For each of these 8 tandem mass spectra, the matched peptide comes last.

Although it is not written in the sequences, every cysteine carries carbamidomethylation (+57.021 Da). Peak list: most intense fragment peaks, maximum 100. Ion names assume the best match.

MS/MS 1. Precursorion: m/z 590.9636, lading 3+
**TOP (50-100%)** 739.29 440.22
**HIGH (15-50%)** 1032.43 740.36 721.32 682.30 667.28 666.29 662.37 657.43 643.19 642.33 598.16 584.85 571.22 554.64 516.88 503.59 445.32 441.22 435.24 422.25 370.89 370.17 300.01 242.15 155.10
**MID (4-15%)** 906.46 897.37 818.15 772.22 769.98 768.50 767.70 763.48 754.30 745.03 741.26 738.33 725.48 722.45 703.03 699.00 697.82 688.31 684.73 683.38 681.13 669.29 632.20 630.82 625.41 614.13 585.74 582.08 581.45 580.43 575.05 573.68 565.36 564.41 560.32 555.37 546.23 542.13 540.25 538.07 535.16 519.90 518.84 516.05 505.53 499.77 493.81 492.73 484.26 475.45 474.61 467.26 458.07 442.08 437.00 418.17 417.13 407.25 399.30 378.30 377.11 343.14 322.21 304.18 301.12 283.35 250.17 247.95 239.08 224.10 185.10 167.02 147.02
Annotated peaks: 155.10 is y1+, 242.15 is y2+, 343.14 is y3+, 440.22 is y4+, 642.33 is y6+, 739.29 is y7+, 725.48 is y13++, 818.15 is y15++, 322.21 is b3+, 435.24 is b4+, 437.00 is b8++, 1032.43 is b9+, 516.88 is b9++, 565.36 is b10++, 666.29 is b12++, 224.10 is y2-H2O+, 422.25 is y4-H2O+, 721.32 is y7-H2O+, 304.18 is b3-H2O+, 418.17 is b4-NH3+, 441.22 is y4+ isotope, 722.45 is y7-H2O+ isotope, 740.36 is y7+ isotope
Rank 1: K(+8)GQIK(+8)EDGCPSDPTSK(+8)
Confidence: 99%
Molecular formula: C53[13C]18H119N15[15N]6O28S
Mass error: +0.5 ppm
Neutral mass: 1769.869 Da

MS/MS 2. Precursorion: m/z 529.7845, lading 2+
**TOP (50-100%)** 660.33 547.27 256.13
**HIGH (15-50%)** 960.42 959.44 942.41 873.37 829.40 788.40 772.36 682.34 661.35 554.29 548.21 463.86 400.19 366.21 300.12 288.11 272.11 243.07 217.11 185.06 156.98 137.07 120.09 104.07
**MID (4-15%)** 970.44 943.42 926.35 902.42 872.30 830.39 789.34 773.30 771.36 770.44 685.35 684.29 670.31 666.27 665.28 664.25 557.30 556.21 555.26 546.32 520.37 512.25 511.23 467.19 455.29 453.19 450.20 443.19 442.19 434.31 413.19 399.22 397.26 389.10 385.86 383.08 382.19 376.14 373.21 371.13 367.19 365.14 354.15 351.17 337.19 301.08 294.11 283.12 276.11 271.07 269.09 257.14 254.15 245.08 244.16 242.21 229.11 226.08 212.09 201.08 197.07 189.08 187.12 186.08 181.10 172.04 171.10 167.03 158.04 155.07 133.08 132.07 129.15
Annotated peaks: 185.06 is y1+, 272.11 is y2+, 400.19 is y3+, 547.27 is y4+, 660.33 is y5+, 788.40 is y6+, 902.42 is y7+, 959.44 is y8+, 156.98 is b2+, 271.07 is b3+, 399.22 is b4+, 512.25 is b5+, 167.03 is y1-H2O+, 771.36 is y6-NH3+, 942.41 is y8-NH3+, 129.15 is a2+, 243.07 is a3+, 371.13 is a4+, 254.15 is y2-H2O+ or b3-NH3+, 382.19 is y3-H2O+ or b4-NH3+, 120.09 is F immonium, 548.21 is y4+ isotope, 661.35 is y5+ isotope, 789.34 is y6+ isotope, 943.42 is y8-NH3+ isotope, 960.42 is y8+ isotope
Rank 1: VGNQIFQSR(+10)
Confidence: 99%
Molecular formula: C39[13C]6H73N11[15N]4O14
Mass error: +0.0 ppm
Neutral mass: 1057.554 Da

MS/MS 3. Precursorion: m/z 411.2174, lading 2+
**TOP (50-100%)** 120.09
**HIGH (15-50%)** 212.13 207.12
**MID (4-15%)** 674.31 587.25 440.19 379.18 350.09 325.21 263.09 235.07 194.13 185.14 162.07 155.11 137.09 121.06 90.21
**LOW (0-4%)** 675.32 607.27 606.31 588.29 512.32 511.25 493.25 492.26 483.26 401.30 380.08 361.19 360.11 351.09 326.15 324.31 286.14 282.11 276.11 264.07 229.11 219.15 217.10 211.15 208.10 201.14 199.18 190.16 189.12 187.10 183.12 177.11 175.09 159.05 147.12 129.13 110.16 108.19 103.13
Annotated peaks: 155.11 is y1+, 212.13 is y2+, 325.21 is y3+, 440.19 is y4+, 587.25 is y5+, 674.31 is y6+, 235.07 is b2+, 137.09 is y1-H2O+, 194.13 is y2-H2O+, 207.12 is a2+, 588.29 is y5+ isotope, 675.32 is y6+ isotope
Rank 1: FSFDLGK(+8)
Confidence: 99%
Molecular formula: C33[13C]6H56N6[15N]2O11
Mass error: -1.0 ppm
Neutral mass: 820.420 Da

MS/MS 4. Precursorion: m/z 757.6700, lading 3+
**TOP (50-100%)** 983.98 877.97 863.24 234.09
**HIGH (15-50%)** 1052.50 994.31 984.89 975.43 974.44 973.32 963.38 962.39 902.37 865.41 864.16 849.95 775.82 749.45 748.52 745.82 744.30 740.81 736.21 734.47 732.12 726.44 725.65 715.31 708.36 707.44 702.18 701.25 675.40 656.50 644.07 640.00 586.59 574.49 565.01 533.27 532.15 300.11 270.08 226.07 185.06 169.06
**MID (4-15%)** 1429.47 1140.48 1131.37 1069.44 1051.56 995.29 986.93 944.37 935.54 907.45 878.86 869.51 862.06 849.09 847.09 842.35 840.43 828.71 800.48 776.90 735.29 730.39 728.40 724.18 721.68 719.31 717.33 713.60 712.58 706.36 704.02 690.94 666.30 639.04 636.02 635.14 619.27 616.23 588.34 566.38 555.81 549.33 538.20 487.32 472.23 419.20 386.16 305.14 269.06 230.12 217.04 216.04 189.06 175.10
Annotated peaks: 185.06 is y1+, 300.11 is y2+, 472.23 is y4+, 635.14 is y5+, 863.24 is y8+, 994.31 is y9+, 1131.37 is y10+, 1429.47 is y14+, 715.31 is y14++, 744.30 is y15++, 877.97 is y19++, 935.54 is y20++, 983.98 is y21++, 169.06 is b2+, 305.14 is b3+, 728.40 is b8+, 842.35 is b10+, 1140.48 is b14+, 864.16 is y8+ isotope, 995.29 is y9+ isotope
Rank 1: APK(+8)PDGPGGGPGGSHMGGNYGDDR(+10)
Confidence: 99%
Molecular formula: C80[13C]12H137N25[15N]6O34S
Mass error: -0.3 ppm
Neutral mass: 2269.988 Da

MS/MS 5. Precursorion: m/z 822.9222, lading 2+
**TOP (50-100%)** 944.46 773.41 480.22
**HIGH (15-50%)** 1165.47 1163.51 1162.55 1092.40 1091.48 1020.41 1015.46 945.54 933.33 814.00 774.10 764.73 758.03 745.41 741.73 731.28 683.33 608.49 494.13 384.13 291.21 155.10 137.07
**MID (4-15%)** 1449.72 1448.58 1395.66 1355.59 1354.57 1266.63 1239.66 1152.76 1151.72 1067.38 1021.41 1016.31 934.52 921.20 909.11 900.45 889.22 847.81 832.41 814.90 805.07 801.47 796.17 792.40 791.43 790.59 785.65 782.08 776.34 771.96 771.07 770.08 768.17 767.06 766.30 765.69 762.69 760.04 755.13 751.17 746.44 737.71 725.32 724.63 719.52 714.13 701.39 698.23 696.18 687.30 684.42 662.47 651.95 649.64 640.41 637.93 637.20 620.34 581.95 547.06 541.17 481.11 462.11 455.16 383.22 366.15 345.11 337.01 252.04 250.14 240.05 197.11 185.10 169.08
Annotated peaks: 185.10 is y1+, 383.22 is y3+, 480.22 is y4+, 745.41 is y6+, 832.41 is y7+, 933.33 is y8+, 1020.41 is y9+, 1091.48 is y10+, 1162.55 is y11+, 581.95 is y11++, 1448.58 is y14+, 773.41 is y15++, 197.11 is b2+, 900.45 is b10+, 1165.47 is b12+, 366.15 is y3-NH3+, 687.30 is y13-H2O++, 337.01 is b4-H2O+, 169.08 is a2+, 455.16 is a5+, 814.00 is prec-H2O++, 481.11 is y4+ isotope, 934.52 is y8+ isotope, 1021.41 is y9+ isotope, 1092.40 is y10+ isotope, 1163.51 is y11+ isotope, 1449.72 is y14+ isotope
Rank 1: VPGTQAASTSHQPPTR(+10)
Confidence: 99%
Molecular formula: C62[13C]6H111N19[15N]4O24
Mass error: +2.6 ppm
Neutral mass: 1643.830 Da

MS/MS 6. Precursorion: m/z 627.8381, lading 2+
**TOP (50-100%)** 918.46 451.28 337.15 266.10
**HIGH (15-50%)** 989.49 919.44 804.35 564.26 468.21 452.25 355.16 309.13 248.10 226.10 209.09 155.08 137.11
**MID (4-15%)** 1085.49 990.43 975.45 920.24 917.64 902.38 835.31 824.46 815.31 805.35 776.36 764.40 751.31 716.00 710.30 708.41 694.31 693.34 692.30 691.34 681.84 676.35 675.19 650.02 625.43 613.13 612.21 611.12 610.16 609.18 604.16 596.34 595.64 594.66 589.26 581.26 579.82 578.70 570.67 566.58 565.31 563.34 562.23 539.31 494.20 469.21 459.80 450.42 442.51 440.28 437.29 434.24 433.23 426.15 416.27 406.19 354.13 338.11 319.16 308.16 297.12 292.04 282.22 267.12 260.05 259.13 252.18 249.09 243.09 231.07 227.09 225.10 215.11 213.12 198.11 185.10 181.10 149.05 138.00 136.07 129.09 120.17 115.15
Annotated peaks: 155.08 is y1+, 226.10 is y2+, 354.13 is y3+, 451.28 is y4+, 564.26 is y5+, 693.34 is y6+, 918.46 is y8+, 989.49 is y9+, 129.09 is b2+, 266.10 is b3+, 337.15 is b4+, 562.23 is b6+, 691.34 is b7+, 804.35 is b8+, 137.11 is y1-H2O+, 209.09 is y2-NH3+, 433.23 is y4-H2O+, 676.35 is y6-NH3+, 248.10 is b3-H2O+, 319.16 is b4-H2O+, 309.13 is a4+, 406.19 is a5+, 776.36 is a8+, 452.25 is y4+ isotope, 565.31 is y5+ isotope, 692.30 is b7+ isotope, 694.31 is y6+ isotope, 919.44 is y8+ isotope, 990.43 is y9+ isotope
Rank 1: GAHAPQELPQAK(+8)
Confidence: 99%
Molecular formula: C48[13C]6H87N15[15N]2O17
Mass error: +0.7 ppm
Neutral mass: 1253.662 Da

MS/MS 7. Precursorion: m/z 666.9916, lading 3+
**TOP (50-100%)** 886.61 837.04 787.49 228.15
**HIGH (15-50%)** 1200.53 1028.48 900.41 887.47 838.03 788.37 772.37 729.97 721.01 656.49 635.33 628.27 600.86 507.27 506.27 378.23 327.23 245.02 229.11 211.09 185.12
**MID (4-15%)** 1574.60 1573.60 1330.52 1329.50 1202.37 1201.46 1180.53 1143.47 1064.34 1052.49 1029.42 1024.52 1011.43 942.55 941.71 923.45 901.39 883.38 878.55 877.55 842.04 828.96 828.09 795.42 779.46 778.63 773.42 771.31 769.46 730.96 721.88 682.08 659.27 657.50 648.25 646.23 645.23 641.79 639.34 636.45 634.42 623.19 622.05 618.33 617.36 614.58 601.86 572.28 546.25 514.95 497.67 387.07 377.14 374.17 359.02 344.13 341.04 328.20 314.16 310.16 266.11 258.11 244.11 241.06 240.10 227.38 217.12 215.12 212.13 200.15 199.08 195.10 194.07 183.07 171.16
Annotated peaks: 185.12 is y1+, 378.23 is y3+, 507.27 is y4+, 635.33 is y5+, 772.37 is y6+, 900.41 is y7+, 1028.48 is y8+, 514.95 is y8++, 1143.47 is y9+, 572.28 is y9++, 1200.53 is y10+, 600.86 is y10++, 1329.50 is y11+, 729.97 is y12++, 1573.60 is y13+, 787.49 is y13++, 837.04 is y14++, 886.61 is y15++, 228.15 is b2+, 327.23 is b3+, 614.58 is b11++, 617.36 is y5-H2O+, 883.38 is y7-NH3+, 656.49 is y11-H2O++, 721.01 is y12-H2O++, 828.09 is y14-H2O++, 877.55 is y15-H2O++, 211.09 is b2-NH3+, 310.16 is b3-NH3+, 200.15 is a2+, 636.45 is y5+ isotope, 773.42 is y6+ isotope, 901.39 is y7+ isotope, 1029.42 is y8+ isotope, 1201.46 is y10+ isotope, 1330.52 is y11+ isotope, 1574.60 is y13+ isotope
Rank 1: VQVVDEEGDQQHQEGK(+8)R(+10)
Confidence: 99%
Molecular formula: C68[13C]12H129N21[15N]6O32
Mass error: +0.4 ppm
Neutral mass: 1997.953 Da

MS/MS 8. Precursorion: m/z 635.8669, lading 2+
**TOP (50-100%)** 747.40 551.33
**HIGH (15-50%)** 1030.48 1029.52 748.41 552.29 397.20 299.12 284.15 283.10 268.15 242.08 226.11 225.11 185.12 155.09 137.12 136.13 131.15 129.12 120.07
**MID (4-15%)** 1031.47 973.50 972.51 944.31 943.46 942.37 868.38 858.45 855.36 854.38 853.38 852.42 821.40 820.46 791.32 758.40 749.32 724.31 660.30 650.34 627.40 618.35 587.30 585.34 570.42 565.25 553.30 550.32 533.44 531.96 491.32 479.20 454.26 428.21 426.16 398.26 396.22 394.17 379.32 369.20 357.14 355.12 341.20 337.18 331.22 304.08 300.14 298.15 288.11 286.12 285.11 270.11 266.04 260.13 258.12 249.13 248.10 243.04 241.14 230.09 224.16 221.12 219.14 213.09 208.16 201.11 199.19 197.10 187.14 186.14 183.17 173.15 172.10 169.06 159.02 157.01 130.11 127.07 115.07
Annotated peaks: 155.09 is y1+, 268.15 is y2+, 397.20 is y3+, 454.26 is y4+, 551.33 is y5+, 650.34 is y6+, 747.40 is y7+, 972.51 is y9+, 1029.52 is y10+, 242.08 is b2+, 299.12 is b3+, 396.22 is b4+, 137.12 is y1-H2O+, 858.45 is y8-NH3+, 224.16 is b2-H2O+, 225.11 is b2-NH3+, 398.26 is y3+ isotope, 552.29 is y5+ isotope, 748.41 is y7+ isotope, 1030.48 is y10+ isotope
Rank 1: IQGPQPVPGEIK(+8)
Confidence: 99%
Molecular formula: C51[13C]6H95N13[15N]2O17
Mass error: +1.6 ppm
Neutral mass: 1269.719 Da

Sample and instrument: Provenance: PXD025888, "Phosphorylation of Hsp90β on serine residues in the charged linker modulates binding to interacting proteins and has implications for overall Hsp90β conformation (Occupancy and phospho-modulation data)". Sampled organism(s): Homo sapiens. Instrument used: Orbitrap Fusion. Fragments were measured at unit resolution, so match them within 0.5 m/z.